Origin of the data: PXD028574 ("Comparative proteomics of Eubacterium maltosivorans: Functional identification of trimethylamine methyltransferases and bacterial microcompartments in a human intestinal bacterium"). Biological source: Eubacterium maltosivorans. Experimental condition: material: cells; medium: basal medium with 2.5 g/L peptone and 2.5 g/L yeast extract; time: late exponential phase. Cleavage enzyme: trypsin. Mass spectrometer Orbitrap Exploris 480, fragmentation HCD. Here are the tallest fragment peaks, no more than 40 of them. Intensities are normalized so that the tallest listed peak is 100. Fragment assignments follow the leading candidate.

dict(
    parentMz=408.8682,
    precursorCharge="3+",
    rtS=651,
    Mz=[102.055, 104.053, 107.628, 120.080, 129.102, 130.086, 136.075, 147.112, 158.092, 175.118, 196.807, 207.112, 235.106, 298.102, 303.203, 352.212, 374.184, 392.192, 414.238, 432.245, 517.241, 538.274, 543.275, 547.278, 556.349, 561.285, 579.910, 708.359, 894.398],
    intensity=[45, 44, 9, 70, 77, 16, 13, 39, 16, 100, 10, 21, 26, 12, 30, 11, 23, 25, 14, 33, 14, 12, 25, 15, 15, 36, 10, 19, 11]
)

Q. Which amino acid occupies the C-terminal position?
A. Lysine [K].

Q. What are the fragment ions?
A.
- y1-H2O, 129.102
- F immonium, 120.080
- E immonium, 102.055
- M immonium, 104.053
- y1, 147.112
- y5, 561.285
- y4, 432.245
- y3, 303.203
- y5-H2O, 543.275
- y6, 708.359
- y1-NH3, 130.086
- y10 2+, 547.278
- b5, 517.241
- y4-H2O, 414.238
- y10-H2O 2+, 538.274

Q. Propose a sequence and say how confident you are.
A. MKAGEFEEGVK (near certain, 99%)

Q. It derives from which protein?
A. Glutamine--tRNA ligase (CPZ25_004265, A0A4P9C544), residues 161 to 171.

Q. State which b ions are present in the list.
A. b5.